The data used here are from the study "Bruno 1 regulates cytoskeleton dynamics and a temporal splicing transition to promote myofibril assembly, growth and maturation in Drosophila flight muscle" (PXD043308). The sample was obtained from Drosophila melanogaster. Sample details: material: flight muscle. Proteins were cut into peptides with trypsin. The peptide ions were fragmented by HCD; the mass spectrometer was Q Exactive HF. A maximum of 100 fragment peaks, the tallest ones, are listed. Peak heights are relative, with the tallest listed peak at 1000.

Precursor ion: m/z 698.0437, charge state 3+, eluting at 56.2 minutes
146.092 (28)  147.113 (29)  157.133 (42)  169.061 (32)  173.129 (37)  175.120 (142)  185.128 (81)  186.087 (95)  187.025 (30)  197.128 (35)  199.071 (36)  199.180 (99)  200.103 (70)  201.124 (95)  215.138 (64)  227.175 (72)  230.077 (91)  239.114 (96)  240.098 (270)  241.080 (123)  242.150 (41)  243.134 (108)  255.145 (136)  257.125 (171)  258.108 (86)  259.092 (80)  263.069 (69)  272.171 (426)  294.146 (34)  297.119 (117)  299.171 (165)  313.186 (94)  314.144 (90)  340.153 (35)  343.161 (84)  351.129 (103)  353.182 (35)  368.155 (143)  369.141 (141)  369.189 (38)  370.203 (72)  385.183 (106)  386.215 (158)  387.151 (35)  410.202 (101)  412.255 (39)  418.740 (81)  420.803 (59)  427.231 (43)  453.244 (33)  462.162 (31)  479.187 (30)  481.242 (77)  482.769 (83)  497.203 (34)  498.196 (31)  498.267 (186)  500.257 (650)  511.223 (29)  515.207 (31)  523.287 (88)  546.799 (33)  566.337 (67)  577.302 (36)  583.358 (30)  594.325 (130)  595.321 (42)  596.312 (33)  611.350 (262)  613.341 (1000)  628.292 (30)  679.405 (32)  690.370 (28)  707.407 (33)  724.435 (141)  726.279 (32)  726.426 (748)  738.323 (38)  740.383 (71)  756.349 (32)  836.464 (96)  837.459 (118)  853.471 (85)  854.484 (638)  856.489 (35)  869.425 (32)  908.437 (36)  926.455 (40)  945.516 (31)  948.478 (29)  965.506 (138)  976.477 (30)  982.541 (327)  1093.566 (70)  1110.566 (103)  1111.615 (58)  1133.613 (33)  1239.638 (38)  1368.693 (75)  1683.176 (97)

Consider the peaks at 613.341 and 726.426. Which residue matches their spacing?
Measured gap 113.085 versus residue mass 113.084: a match to leucine or isoleucine (L/I).

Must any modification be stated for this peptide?
No.

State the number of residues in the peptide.
18 residues long.

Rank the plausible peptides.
{"IAQGQLIEEQQQLINNPR": "high"}

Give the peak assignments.
- 613.341: y5
- 726.426: y6
- 500.257: y4
- 854.484: y7
- 272.171: y2
- 982.541: y8
- 240.098: int. EQ-H2O
- 611.350: b6
- 498.267: b5
- 257.125: int. QQ
- 299.171: int. GQL
- 386.215: y3
- 175.120: y1
- 724.435: b7
- 369.141: int. EEQ-H2O
- 255.145: y2-NH3
- 594.325: b6-NH3
- 241.080: int. EE-H2O
- 837.459: y7-NH3
- 243.134: int. IE
- 385.183: int. QQQ
- 199.180: int. LI-CO
- 186.087: int. QG
- 313.186: b3
- 314.144: int. QGQ
- 258.108: int. EQ
- 853.471: b8
- 185.128: b2
- 259.092: int. EE
- 481.242: b5-NH3
- 1368.693: y11
- 227.175: int. LI
- 200.103: int. AQ
- 215.138: int. IE-CO
- 427.231: int. QGQL
- 157.133: a2
- 242.150: int. QL
- 412.255: int. GQLI
- 369.189: y3-NH3
- 1239.638: y10
- 387.151: int. EEQ
- 353.182: b4-NH3
- 707.407: b7-NH3
- 596.312: y5-NH3
- 515.207: int. EEQQ
- 583.358: a6

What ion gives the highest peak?
m/z 613.341, ion y5, the last 5 residues (INNPR), charge 1+.